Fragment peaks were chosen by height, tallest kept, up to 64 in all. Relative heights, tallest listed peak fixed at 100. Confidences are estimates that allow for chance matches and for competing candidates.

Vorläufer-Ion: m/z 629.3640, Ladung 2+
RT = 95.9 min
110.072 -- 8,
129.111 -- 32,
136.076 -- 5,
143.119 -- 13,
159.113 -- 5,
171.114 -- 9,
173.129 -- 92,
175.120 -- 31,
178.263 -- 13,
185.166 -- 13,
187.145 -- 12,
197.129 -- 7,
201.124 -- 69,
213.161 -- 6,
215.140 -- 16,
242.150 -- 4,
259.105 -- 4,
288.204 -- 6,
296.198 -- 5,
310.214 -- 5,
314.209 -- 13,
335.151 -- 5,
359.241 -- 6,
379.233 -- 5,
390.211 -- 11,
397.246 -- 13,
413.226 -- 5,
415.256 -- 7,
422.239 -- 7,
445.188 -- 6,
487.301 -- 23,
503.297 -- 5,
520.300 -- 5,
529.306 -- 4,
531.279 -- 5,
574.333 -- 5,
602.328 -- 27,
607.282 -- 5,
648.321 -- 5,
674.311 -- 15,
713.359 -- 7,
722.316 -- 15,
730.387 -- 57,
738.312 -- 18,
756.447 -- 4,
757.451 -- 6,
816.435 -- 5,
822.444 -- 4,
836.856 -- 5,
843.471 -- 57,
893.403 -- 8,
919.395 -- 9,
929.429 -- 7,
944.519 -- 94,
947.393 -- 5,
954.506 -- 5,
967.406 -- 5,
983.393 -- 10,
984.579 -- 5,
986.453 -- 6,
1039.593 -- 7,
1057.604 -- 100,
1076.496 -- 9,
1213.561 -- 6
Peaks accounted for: 175.120 y1 +R; 288.204 y2 +I; 359.241 y3 +A; 487.301 y4 +Q; 602.328 y5 +D; 730.387 y6 +Q; 843.471 y7 +L; 422.239 y7^2+; 944.519 y8 +T; 1057.604 y9 +L; 529.306 y9^2+; 201.124 b2 +TV; 314.209 b3 +L; 415.256 b4 +T; 713.359 y6-NH3; 1039.593 y9-H2O; 520.300 y9-H2O^2+; 296.198 b3-H2O; 397.246 b4-H2O; 173.129 a2; 185.166 int VL-CO; 187.145 int LT-CO; 197.129 int LT-H2O; 213.161 int VL; 215.140 int LT; 242.150 int LQ
Hits:
1. TVLTLQDQAIR | confident, 99%
Chemical formula: C54H96N16O18 | Monoisotopic mass: 1256.7089 Da | Explained intensity: 70% | Organism: Rhizobium etli | Residues whose order the peaks leave open: T1-V2

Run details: Origin (species): Rhizobium etli CFN 42. Sample details: strain: CFN42; material: bacteroids from root nodules; setting: symbiosis with Phaseolus vulgaris; time: 18 days post-inoculation. Protein cleavage by trypsin. Measured on LTQ (HCD).